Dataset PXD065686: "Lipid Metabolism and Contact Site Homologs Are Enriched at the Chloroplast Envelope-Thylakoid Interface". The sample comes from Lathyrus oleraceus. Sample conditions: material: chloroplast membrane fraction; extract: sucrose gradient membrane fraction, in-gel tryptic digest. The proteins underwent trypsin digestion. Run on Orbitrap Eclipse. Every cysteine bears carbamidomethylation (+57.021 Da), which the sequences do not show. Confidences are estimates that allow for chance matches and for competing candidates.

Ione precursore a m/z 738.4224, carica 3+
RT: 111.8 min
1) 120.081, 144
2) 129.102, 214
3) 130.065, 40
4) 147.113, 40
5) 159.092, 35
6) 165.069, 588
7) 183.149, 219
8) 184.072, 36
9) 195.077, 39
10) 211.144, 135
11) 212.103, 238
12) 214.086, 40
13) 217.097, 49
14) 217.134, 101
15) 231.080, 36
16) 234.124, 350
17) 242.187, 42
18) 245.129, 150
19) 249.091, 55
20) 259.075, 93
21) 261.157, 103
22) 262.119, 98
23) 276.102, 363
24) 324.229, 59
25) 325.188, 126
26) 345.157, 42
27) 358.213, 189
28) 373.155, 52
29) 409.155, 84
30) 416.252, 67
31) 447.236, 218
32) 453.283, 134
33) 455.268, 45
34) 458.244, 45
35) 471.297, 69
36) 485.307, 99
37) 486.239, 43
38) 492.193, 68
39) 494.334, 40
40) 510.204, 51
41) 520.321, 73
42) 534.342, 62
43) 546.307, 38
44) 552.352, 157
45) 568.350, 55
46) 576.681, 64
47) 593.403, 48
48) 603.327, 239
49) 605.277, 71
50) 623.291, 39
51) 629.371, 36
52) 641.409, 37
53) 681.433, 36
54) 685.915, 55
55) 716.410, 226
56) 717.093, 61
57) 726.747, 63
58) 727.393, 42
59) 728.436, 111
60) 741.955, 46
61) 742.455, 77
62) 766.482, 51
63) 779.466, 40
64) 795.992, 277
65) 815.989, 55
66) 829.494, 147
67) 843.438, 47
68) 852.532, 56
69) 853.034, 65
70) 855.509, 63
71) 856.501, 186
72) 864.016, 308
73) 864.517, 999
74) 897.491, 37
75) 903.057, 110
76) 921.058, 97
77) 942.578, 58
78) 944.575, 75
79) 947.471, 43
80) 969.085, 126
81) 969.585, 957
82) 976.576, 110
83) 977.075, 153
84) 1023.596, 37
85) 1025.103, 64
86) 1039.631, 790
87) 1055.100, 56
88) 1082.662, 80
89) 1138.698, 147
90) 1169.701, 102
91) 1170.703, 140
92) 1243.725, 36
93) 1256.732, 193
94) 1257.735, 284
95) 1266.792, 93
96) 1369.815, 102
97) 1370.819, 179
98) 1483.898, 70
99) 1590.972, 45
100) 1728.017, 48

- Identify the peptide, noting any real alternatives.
  #1 NFM(ox)TLPNIKVPLILGVWGGK 0.99

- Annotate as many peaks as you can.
  120.081 imm(F), 129.102 y1-H2O, 147.113 y1, 159.092 imm(W), 234.124 a2, 261.157 y3, 262.119 b2, 324.229 int. PLI, 325.188 int. LPN, 345.157 b3-CH4SO, 409.155 b3, 447.236 y4, 453.283 int. PNIK, 492.193 b4-H2O, 494.334 int. PLILG, 510.204 b4, 520.321 y10++, 546.307 y5, 552.352 int. PNIKV, 593.403 int. PLILGV, 603.327 y6, 605.277 b5-H2O, 623.291 b5, 716.410 y7, 717.093 p-CH4SO+++, 795.992 y15++, 829.494 y8, 852.532 y16++, 853.034 y16++ M+1, 903.057 y17++, 942.578 y9, 944.575 y18-CH4SO++, 947.471 b8, 976.576 y18++, 977.075 y18++ M+1, 1039.631 y10, 1138.698 y11, 1266.792 y12, 1590.972 y15

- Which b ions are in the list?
  b2, b3, b4, b5 and b8.